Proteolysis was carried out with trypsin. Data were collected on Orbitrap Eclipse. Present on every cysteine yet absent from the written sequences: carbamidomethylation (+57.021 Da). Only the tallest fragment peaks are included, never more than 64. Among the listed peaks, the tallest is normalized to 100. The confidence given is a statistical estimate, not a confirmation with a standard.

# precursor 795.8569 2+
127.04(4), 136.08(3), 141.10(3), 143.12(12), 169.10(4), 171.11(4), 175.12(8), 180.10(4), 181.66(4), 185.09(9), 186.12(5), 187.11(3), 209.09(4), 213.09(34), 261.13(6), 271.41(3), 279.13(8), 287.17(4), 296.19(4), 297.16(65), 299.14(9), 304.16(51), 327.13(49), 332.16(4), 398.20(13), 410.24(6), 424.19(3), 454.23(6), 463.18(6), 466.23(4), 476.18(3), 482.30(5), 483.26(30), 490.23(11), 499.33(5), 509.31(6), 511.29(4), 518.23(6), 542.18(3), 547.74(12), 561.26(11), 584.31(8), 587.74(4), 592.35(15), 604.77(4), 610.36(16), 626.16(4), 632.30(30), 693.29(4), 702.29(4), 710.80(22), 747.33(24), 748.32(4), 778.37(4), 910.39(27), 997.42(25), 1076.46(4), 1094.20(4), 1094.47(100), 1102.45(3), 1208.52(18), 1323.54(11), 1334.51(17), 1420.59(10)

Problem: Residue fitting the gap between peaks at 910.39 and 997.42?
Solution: The spacing of 87.03 matches serine (S), whose residue mass is 87.03.

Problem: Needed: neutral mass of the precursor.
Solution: Mass (neutral) 1589.699 Da, computed as (m/z − 1.00728) × 2.

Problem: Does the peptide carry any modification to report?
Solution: Nope.

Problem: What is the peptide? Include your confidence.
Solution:
1. AVPDNPSYDAAADER [0.99]

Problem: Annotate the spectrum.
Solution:
* 136.08 = imm Y
* 143.12 = a2
* 171.11 = b2
* 175.12 = y1
* 185.09 = internal-PS
* 213.09 = internal-PD
* 299.14 = internal-NPS
* 304.16 = y2
* 327.13 = internal-PDN
* 424.19 = internal-PDNP
* 463.18 = internal-PSYD
* 490.23 = y4
* 547.74 = y10²⁺
* 561.26 = y5
* 604.77 = y11²⁺
* 632.30 = y6
* 702.29 = y13-NH3²⁺
* 710.80 = y13²⁺
* 747.33 = y7
* 910.39 = y8
* 997.42 = y9
* 1076.46 = y10-H2O
* 1094.47 = y10
* 1208.52 = y11
* 1323.54 = y12
* 1420.59 = y13

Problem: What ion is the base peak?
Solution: The signal at m/z 1094.47 is annotated y10: the last 10 residues (PSYDAAADER), charge 1+.

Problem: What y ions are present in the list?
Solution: y1, y2, y4, y5, y6, y7, y8, y9, y10, y11, y12 and y13.

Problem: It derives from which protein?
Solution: Probable alanine rich hydrolase (Rv2765, I6XF92), residues 217 to 231.